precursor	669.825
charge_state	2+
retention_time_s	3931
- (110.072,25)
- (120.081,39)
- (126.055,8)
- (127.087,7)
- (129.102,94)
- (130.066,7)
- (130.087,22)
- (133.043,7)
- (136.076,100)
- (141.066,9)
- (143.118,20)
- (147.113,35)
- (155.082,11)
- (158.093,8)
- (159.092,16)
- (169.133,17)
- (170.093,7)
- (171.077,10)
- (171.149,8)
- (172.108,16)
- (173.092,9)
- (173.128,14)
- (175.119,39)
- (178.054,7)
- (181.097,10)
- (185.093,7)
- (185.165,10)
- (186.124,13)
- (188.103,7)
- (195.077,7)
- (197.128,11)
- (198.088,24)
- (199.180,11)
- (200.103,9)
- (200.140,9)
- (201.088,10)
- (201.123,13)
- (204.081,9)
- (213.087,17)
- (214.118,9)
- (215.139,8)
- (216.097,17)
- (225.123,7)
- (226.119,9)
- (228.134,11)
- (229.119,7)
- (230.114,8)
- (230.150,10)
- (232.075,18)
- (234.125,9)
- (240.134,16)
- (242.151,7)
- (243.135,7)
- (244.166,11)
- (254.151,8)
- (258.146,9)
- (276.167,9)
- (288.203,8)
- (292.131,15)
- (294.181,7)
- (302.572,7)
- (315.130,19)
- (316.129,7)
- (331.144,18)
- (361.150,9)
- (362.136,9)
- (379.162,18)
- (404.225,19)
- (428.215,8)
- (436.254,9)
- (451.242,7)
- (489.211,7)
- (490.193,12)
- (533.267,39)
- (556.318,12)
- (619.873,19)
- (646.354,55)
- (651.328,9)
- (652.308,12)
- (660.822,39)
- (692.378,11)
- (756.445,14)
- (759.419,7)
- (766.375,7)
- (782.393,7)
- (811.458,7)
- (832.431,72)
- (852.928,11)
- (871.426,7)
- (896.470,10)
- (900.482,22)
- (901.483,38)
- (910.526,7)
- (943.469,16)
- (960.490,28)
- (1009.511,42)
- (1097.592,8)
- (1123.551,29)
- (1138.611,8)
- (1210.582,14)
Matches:
1. QSYQWLEQTR, probability 99%
Formula: C59H87N17O19 | Calculated mass: 1337.6364 Da | Matched intensity: 37% | Bonds covered: 9 of 9 | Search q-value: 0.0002 | Taxon: Tenebrio molitor | Precursor neutral mass: 1337.635 Da
Ion assignments: 136.076 is immonium Y, 832.431 is y6, 646.354 is y5, 175.119 is y1, 660.822 is parent-H2O^2, 533.267 is y4, 1123.551 is y8, 960.490 is y7, 198.088 is b2-H2O, 404.225 is y3, 379.162 is b3, 216.097 is b2, 943.469 is y7-NH3, 159.092 is immonium W, 1210.582 is y9, 490.193 is b4-NH3, 276.167 is y2, 361.150 is b3-H2O, 362.136 is b3-NH3, 158.093 is y1-NH3, 489.211 is b4-H2O, 188.103 is a2

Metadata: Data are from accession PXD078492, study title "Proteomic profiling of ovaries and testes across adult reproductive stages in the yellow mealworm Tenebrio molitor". The sample originates from Tenebrio molitor. Sample conditions: material: ovary; time: 1 days post-eclosion. Peptides were produced with trypsin as the protease. Acquired on Q Exactive HF with HCD.